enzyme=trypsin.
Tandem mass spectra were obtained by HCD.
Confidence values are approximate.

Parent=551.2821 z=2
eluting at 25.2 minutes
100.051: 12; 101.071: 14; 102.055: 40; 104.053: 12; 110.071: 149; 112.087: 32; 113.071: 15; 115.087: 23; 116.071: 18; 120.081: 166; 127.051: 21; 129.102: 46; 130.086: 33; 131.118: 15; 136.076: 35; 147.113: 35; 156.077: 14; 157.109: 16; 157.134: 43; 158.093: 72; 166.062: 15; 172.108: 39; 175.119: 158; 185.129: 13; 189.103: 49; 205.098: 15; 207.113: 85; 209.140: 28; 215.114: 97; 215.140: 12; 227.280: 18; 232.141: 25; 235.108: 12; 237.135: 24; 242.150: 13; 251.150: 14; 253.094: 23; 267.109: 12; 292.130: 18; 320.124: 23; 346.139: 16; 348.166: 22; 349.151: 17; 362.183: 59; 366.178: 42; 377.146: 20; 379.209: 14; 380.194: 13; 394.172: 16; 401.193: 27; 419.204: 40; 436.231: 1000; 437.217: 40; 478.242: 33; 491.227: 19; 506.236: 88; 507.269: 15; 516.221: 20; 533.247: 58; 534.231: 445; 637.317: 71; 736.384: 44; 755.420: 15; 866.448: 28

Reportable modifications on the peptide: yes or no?
Negative.

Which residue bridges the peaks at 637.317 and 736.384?
The distance between the peaks is 99.067, which fits the residue mass of valine (V), 99.068.

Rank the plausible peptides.
IDHVMSMLR
Assignment confidence: 98%

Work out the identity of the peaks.
imm M at 104.053; imm H at 110.071; imm R-NH3 at 112.087; y1-H2O at 157.109; y1-NH3 at 158.093; y1 at 175.119; b3-H2O at 348.166; b3 at 366.178; y5 at 637.317; y6 at 736.384

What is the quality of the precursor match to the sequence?
We calculate m/z 551.2808, so the error is +2.3 ppm.